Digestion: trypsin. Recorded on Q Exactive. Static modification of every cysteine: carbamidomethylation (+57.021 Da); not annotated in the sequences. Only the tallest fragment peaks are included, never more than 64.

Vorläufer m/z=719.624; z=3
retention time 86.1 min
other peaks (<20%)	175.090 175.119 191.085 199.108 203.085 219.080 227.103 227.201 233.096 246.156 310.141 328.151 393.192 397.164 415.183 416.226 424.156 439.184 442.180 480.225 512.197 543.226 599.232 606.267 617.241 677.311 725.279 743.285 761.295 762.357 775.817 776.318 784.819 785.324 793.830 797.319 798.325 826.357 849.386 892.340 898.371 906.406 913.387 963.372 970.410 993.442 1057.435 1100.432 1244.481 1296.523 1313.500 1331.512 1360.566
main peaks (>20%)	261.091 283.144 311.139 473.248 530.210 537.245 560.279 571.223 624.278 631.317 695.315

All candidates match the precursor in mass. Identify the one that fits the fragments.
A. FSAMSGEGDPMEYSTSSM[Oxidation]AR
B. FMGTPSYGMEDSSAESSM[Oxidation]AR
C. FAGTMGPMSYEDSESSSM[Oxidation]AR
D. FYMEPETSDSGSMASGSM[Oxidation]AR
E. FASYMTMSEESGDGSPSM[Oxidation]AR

Choose D, FYMEPETSDSGSMASGSM[Oxidation]AR.

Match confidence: very strong
Peaks accounted for: [(175.090, "int MA-CO"), (175.119, "y1"), (191.085, "int SM-CO"), (199.108, "int EP-CO"), (203.085, "int MA"), (219.080, "int SM"), (227.103, "int EP"), (233.096, "int ME-CO"), (246.156, "y2"), (261.091, "int ME"), (283.144, "a2"), (310.141, "int PET-H2O"), (311.139, "b2"), (328.151, "int PET"), (393.192, "y3"), (415.183, "int PETS"), (416.226, "y4-CH4SO"), (424.156, "int YME"), (442.180, "b3"), (473.248, "y5-CH4SO"), (480.225, "y4"), (530.210, "int PETSD"), (537.245, "y5"), (543.226, "a4"), (560.279, "y6-CH4SO"), (571.223, "b4"), (606.267, "y6-H2O"), (617.241, "int PETSDS"), (624.278, "y6"), (631.317, "y7-CH4SO"), (677.311, "y7-H2O"), (695.315, "y7"), (762.357, "y8-CH4SO"), (784.819, "y16-H2O 2+"), (785.324, "y16-H2O 2+ iso1"), (793.830, "y16 2+"), (797.319, "b6"), (826.357, "y8"), (849.386, "y9-CH4SO"), (898.371, "b7"), (906.406, "y10-CH4SO"), (913.387, "y9"), (970.410, "y10"), (993.442, "y11-CH4SO"), (1057.435, "y11"), (1100.432, "b9"), (1244.481, "b11"), (1313.500, "b12-H2O"), (1331.512, "b12")]